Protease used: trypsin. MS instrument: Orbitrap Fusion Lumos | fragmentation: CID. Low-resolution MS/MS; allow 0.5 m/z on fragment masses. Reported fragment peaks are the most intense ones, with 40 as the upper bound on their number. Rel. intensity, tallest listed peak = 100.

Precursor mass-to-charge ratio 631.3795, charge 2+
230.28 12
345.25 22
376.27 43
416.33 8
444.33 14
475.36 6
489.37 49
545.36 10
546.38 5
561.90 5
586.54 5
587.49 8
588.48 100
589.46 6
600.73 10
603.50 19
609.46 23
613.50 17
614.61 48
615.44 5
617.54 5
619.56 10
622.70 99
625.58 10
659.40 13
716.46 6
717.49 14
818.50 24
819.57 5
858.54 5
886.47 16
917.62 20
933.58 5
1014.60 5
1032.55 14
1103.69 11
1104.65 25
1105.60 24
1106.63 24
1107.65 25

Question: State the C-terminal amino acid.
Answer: Residue: lysine (K).

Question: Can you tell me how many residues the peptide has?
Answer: The peptide has 8 residues.

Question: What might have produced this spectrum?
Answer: [TMT6plex]-DVTNGGIK[TMT6plex]
Probability correct: 99%

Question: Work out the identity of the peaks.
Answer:
b1: 345.25
y1: 376.27
a2: 416.33
b2: 444.33
y2: 489.37
b3: 545.36
y3: 546.38
y4-NH3: 586.54
y4: 603.50
parent-H2O 2+: 622.70
b4: 659.40
b5: 716.46
y5: 717.49
y6: 818.50
y6 isotope: 819.57
a7: 858.54
b7: 886.47
y7: 917.62

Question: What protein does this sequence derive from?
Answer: Beta/gamma crystallin domain-containing protein 1 (CRYBG1, Q9Y4K1), residues 1226 to 1233.

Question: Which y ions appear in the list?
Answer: y1, y2, y3, y4, y5, y6 and y7.